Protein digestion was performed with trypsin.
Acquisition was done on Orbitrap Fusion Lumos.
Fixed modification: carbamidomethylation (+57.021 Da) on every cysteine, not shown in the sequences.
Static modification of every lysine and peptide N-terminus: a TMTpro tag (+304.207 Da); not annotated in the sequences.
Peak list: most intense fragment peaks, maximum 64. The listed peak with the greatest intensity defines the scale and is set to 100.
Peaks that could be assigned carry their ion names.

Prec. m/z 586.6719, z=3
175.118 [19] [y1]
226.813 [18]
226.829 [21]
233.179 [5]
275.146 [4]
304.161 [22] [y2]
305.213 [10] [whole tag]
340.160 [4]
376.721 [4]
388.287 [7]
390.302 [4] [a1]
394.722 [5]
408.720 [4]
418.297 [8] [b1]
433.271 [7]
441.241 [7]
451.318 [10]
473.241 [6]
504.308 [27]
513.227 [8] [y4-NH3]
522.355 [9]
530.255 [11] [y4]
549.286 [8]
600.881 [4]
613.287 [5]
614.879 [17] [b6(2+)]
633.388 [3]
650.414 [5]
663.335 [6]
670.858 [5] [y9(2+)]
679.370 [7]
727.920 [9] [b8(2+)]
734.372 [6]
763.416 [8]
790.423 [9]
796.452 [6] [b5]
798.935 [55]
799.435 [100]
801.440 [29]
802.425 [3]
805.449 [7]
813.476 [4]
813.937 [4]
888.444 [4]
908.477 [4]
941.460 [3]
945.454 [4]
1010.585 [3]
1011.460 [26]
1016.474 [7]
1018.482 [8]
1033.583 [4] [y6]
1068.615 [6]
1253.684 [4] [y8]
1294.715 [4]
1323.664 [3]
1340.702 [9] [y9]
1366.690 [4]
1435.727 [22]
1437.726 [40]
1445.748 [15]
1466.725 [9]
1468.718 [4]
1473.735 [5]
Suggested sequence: LSGYAKPEER (0.99)
Elemental formula: C66[13C]14H130N16[15N]4O23 | Monoisotopic mass: 1756.9969 Da | Explained intensity: 19% | Bonds covered: 7 of 9 | Measured neutral mass: 1756.994 Da